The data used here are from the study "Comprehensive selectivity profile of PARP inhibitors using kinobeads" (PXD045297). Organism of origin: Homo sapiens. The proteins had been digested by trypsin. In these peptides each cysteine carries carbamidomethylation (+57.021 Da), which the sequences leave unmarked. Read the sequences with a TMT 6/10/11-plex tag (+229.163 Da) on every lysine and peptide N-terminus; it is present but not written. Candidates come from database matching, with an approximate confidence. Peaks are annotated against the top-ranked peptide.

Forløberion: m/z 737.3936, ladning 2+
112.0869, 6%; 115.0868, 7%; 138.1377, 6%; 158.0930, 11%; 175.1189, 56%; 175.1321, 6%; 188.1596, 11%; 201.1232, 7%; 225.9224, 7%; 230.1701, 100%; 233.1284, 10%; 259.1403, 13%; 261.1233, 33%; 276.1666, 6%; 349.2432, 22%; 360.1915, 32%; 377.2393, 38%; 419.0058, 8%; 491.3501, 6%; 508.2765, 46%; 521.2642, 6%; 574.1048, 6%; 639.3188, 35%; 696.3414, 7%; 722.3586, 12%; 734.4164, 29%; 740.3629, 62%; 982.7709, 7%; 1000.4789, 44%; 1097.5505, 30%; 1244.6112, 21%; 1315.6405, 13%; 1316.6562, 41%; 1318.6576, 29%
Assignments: y1 +R (175.12), y2 +T (276.17), y6 (734.42), y9 +MMT (1097.55), b1 +F (377.24), b2 +M (508.28), b3 +M (639.32), b4 +T (740.36), b6 +PY (1000.48), y1-NH3 (158.09), y2-NH3 (259.14), b4-H2O (722.36), a1 (349.24), int(VT) (201.12), int(PY-CO) (233.13), int(PY) (261.12), int(PYV) (360.19), imm R-NH3 (112.09), whole tag (230.17)
Possible peptides:
* FMMTPYVVTR | very strong, 99%
Theoretical neutral mass: 1472.7723 Da | Bond coverage: 7 of 9 | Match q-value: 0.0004 | Neutral mass: 1472.773 Da | Cleavage: one end was not made by the enzyme